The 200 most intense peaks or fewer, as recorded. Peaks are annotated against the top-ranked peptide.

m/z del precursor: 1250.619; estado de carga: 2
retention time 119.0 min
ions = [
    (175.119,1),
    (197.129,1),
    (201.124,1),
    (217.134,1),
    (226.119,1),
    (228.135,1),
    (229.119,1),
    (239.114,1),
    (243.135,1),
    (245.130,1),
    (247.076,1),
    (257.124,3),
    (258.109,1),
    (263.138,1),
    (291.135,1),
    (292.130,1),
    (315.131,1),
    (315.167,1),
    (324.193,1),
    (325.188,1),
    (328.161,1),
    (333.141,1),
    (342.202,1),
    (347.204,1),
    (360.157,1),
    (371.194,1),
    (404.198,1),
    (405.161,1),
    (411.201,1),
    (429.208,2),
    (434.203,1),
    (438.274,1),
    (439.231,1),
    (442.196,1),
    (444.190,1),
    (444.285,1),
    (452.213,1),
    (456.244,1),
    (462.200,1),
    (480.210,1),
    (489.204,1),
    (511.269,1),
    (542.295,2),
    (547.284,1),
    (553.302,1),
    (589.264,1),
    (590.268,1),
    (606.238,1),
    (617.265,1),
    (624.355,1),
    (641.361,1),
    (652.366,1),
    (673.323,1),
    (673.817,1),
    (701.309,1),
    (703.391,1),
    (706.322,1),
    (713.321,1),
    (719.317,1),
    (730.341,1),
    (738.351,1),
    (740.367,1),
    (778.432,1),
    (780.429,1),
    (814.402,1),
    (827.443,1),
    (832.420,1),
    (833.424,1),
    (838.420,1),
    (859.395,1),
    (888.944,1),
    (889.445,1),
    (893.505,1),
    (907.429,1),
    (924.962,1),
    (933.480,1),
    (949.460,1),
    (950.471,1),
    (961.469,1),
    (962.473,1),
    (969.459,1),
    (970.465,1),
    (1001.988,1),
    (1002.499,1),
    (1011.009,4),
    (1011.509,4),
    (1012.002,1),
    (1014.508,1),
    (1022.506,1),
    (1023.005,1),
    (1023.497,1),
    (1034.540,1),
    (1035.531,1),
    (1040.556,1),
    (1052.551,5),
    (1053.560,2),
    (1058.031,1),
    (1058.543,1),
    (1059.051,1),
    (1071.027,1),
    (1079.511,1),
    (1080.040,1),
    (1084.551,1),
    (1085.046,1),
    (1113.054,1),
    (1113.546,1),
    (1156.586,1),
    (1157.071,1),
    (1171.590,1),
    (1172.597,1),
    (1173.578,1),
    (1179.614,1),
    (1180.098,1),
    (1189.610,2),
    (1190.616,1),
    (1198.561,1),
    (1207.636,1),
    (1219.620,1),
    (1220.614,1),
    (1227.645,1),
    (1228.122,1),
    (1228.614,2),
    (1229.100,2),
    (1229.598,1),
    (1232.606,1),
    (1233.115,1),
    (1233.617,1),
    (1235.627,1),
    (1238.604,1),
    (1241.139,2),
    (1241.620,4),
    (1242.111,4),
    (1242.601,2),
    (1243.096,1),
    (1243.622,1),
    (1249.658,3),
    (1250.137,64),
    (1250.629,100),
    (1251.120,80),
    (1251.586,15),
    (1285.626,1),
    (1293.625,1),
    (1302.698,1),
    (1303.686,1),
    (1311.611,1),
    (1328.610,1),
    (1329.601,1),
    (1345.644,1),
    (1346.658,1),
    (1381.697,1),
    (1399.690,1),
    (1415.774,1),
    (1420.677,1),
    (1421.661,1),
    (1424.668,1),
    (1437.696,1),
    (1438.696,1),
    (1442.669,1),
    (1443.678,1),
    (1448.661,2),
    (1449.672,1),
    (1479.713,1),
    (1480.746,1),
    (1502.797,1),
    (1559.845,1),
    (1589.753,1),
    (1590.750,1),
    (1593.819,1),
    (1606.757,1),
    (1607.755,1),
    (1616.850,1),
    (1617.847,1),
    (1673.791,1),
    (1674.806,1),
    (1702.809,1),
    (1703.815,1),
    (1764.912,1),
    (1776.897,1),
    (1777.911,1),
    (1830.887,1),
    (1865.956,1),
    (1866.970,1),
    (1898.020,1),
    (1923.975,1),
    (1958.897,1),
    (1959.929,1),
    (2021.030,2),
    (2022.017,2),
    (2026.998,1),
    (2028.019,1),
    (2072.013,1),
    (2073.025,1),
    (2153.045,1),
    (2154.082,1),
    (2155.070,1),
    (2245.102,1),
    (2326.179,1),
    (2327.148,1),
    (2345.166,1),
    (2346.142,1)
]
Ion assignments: 257.124 -> y2 +TH, 328.161 -> y3 +A, 429.208 -> y4 +T, 542.295 -> y5 +L, 641.361 -> y6 +V, 827.443 -> y7 +W, 1052.551 -> y9 +PQ, 1189.610 -> y10 +H, 1302.698 -> y11 +I, 1415.774 -> y12 +L, 1502.797 -> y13 +S, 1559.845 -> y14 +G, 780.429 -> y14^2, 1616.850 -> y15 +G, 1776.897 -> y16 +C[Carbamidomethyl], 888.944 -> y16^2, 1923.975 -> y17 +F, 2021.030 -> y18 +P, 1011.009 -> y18^2, 1084.551 -> y19^2 +F, 1113.054 -> y20^2 +G, 1156.586 -> y21^2 +S, 333.141 -> b4, 480.210 -> b5 +F, 1311.611 -> b13, 1448.661 -> b14 +H, 1673.791 -> b16 +PQ, 1958.897 -> b18 +WV, 2072.013 -> b19 +L, 2345.166 -> b22 +TAT, 239.114 -> y2-18, 411.201 -> y4-18, 1034.540 -> y9-18, 1035.531 -> y9-17, 1171.590 -> y10-18, 1001.988 -> y18-18^2, 1002.499 -> y18-17^2, 1198.561 -> y22-17^2, 258.109 -> b3-18, 315.131 -> b4-18, 462.200 -> b5-18, 706.322 -> b7-18, 1113.546 -> b21-18^2, 2327.148 -> b22-18, 452.213 -> a5, 1420.677 -> a14, 1241.620 -> precursor-18^2, 201.124 -> internal SL, 217.134 -> internal FP-28, 226.119 -> internal PQ, 245.130 -> internal FP, 292.130 -> internal SGF, 315.167 -> internal GGSL, 405.161 -> internal PFC[Carbamidomethyl], 511.269 -> internal PQWV, 606.238 -> internal PFC[Carbamidomethyl]GGS, 624.355 -> internal PQWVL, 1011.509 -> y18^2 13C, 1012.002 -> y18^2 13C2, 1053.560 -> y9 13C, 1085.046 -> y19^2 13C, 1172.597 -> y10-18 13C, 1190.616 -> y10 13C, 1449.672 -> b14 13C, 1617.847 -> y15 13C, 1674.806 -> b16 13C, 1777.911 -> y16 13C, 2022.017 -> y18 13C, 2073.025 -> b19 13C
Likeliest peptide: STSGFPFC[Carbamidomethyl]GGSLIHPQWVLTATH, very likely, 90%
PTMs: carbamidomethylation on C8
Molecular formula: C114H166N30O32S
Monoisotopic mass: 2499.2005 Da
Intensity explained: 16%
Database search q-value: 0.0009

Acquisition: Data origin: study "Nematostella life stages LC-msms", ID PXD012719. Organism: Nematostella vectensis. The digesting enzyme was trypsin. Which instrument and fragmentation? Q Exactive and HCD.